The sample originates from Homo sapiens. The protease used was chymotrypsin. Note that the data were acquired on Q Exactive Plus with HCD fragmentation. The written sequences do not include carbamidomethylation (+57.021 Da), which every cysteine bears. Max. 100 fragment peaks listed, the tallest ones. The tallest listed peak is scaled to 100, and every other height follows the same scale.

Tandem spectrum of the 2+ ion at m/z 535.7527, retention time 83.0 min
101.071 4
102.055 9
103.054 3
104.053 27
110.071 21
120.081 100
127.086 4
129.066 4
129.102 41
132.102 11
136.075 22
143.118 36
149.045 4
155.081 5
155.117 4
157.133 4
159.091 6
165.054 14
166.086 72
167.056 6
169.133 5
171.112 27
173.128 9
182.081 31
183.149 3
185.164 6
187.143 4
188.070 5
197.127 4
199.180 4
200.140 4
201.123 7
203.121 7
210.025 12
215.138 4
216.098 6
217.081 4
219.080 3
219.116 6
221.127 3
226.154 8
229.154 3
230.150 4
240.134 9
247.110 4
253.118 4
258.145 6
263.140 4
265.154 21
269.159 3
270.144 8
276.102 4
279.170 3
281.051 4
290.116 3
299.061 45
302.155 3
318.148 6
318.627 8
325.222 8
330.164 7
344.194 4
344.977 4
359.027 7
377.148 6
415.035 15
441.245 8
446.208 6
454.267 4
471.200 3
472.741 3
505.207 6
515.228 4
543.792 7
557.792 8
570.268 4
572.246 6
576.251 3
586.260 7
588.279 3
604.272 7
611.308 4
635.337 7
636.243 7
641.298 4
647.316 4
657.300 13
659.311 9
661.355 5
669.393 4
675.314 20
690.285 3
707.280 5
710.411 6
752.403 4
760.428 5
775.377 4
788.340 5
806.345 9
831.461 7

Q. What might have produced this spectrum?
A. AVM[Oxidation]GASAAMVF (prob. 0.99)

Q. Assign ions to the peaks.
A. 104.05 = imm(M) | 120.08 = imm(F) | 143.12 = a2+ | 166.09 = y1+ | 171.11 = b2+ | 216.10 = internal GAS | 265.15 = y2+ | 276.10 = internal M[Oxidation]GA | 302.16 = internal AMV | 318.15 = b3+ | 446.21 = b5+ | 515.23 = b6-H2O+ | 586.26 = b7-H2O+ | 604.27 = b7+ | 647.32 = a8+ | 657.30 = b8-H2O+ | 675.31 = b8+ | 788.34 = b9-H2O+ | 806.35 = b9+

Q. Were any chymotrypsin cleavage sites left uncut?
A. No.

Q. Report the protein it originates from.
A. V-type proton ATPase 16 kDa proteolipid subunit c (ATP6V0C, P27449), residues 15 to 25.

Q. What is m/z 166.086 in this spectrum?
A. The peak at m/z 166.086 is the ion y1+, which here means the last residue (F), charge 1+.